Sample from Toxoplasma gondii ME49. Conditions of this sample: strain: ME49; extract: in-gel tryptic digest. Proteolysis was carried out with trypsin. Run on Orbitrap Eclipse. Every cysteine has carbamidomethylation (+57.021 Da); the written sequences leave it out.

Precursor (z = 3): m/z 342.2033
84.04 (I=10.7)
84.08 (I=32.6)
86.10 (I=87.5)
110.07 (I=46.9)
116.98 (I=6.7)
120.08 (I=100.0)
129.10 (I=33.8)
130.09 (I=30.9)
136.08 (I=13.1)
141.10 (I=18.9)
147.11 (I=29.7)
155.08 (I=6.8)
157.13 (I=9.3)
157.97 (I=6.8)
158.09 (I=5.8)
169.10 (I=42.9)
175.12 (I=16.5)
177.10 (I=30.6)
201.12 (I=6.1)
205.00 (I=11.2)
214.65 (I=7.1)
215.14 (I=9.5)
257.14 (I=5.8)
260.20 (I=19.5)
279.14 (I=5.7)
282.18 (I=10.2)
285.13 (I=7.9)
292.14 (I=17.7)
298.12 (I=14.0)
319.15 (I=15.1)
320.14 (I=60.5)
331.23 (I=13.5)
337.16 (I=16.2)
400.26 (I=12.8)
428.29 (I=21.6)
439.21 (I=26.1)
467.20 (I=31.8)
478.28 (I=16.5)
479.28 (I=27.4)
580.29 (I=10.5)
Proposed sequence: QAHFLPALK
Conf.: confident, 99%
Modified residues: none
Molecular formula: C49H77N13O11
Monoisotopic mass: 1023.5866 Da
Error: +1.5 ppm
Matched intensity: 73%
Bonds covered: 5 of 8
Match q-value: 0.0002
From protein: NADPH--hemoprotein reductase (TGME49_219630, S8G8K4)
Organism: Toxoplasma gondii
Neutral mass: 1023.588 Da
Residues the ladder does not order: Q1-H3, F4-L5
Labelled peaks: 84.04: Imm-Q-NH3, 84.08: Imm-K-NH3, 86.10: Imm-L/I, 110.07: Imm-H, 120.08: Imm-F, 129.10: y1-H2O, 130.09: y1-NH3, 141.10: internal PA-CO, 147.11: y1, 169.10: internal PA, 214.65: y4(2+), 257.14: internal HF-CO, 260.20: y2, 282.18: internal LPA, 285.13: internal HF, 319.15: b3-H2O, 320.14: b3-NH3, 331.23: y3, 337.16: b3, 428.29: y4, 467.20: b4-NH3, 580.29: b5-NH3